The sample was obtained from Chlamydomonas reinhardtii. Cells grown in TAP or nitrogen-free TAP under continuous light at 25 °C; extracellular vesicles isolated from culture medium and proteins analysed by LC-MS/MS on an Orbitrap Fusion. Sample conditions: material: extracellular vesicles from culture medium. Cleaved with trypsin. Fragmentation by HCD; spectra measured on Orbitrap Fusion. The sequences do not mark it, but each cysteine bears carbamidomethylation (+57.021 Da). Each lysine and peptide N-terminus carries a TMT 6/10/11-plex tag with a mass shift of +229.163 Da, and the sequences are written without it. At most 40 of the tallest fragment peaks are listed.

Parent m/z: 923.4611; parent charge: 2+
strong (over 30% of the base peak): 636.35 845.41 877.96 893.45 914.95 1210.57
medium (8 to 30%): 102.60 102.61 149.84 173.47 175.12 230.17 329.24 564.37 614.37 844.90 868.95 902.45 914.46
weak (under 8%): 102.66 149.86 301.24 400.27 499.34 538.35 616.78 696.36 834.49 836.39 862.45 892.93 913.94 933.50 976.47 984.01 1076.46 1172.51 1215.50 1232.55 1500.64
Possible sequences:
1. VAVDAYPYPVGQCR plus a sodium ion in place of a proton (+21.982 Da), site not determined - 40%
Neutral mass: 1844.908 Da
Annotated peaks:
| m/z | ion |
|---|---|
| 914.95 | precursor-NH3^2 |
| 636.35 | b4 |
| 1210.57 | y10 |
| 914.46 | precursor-H2O^2 |
| 230.17 | whole tag |
| 175.12 | y1 |
| 329.24 | b1 |
| 400.27 | b2 |
| 976.47 | y8 |
| 499.34 | b3 |
| 301.24 | a1 |
| 1500.64 | y13-NH3 |